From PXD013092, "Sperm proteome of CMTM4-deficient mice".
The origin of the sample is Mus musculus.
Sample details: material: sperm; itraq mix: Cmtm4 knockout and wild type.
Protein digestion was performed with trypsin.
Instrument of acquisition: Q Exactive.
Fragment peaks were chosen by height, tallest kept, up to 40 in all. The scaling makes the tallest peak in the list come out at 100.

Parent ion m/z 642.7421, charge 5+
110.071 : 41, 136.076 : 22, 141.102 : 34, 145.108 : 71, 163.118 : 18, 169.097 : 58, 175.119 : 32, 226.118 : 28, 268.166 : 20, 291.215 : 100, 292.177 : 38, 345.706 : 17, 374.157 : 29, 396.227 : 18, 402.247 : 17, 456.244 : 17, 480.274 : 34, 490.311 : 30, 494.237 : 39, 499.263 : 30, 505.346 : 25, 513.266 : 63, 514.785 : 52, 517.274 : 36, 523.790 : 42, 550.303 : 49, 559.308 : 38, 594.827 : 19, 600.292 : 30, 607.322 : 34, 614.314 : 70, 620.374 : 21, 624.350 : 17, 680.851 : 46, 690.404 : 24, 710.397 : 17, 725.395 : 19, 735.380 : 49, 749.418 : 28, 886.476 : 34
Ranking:
1. (+144.10)-TK(+144.10)GDTPASAAGDTLSVPAPAVQHEDTIK(+144.10) (confidence 90%)
PTMs: an iTRAQ 4-plex tag on the N-terminus, an iTRAQ 4-plex tag on K2 and an iTRAQ 4-plex tag on K28; Elemental formula: C130[13C]9H229N36[15N]3O47; Monoisotopic mass: 3208.6941 Da; Matched intensity: 59%; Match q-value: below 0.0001; Order not fixed by the main ion series: T1-D4, P6-A7, G11-D12, T13-V16, P17-Q22, T26-I27
Ions assigned:
mz,ion
291.22,y1
145.11,whole tag
169.10,int(PA)
514.79,b8-H2O 2+
550.30,b9-H2O 2+
680.85,b12 2+
523.79,b8 2+
110.07,H immonium
494.24,int(VQHE)
559.31,b9 2+
141.10,int(PA-CO)
886.48,y6
480.27,b7 2+
749.42,y5
505.35,y3
690.40,b4
620.37,y4
268.17,int(VPA)
594.83,b10 2+
725.40,y12 2+
396.23,b5 2+
345.71,b4 2+